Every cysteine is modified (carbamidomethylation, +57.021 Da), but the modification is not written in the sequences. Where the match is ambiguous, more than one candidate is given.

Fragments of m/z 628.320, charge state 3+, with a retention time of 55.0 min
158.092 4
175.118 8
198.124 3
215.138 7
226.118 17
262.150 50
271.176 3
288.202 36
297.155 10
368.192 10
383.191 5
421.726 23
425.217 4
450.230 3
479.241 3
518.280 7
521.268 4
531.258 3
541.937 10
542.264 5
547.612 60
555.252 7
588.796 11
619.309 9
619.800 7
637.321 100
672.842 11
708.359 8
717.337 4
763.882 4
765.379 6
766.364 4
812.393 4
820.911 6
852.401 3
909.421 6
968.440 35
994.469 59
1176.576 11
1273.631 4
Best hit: ELPQAAPPGLGSPHQNNR
P(correct): 0.99
Competing matches: nothing close
Elemental formula: C80H127N27O26 | Calculated mass: 1881.9446 Da | Share of listed intensity explained: 50% | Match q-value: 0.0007 | Observed mass: 1881.938 Da
Annotation:
mz,ion
158.09,y1-NH3+
175.12,y1+
215.14,a2+
297.16,internal-PQA
368.19,internal-PQAA
383.19,y6++
450.23,b4-H2O+
521.27,b5-H2O+
531.26,y4+
547.61,y16+++
588.80,y11++
637.32,y12++
672.84,y13++
708.36,y14++
763.88,y15-NH3++
765.38,y6+
812.39,y16-NH3++
820.91,y16++
852.40,y7+
909.42,y8+
1176.58,y11+
1273.63,y12+

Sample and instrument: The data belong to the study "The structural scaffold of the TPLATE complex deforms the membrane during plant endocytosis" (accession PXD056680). Sampled organism(s): Arabidopsis thaliana. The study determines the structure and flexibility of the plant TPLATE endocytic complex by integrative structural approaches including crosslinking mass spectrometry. Proteins were cut into peptides with trypsin.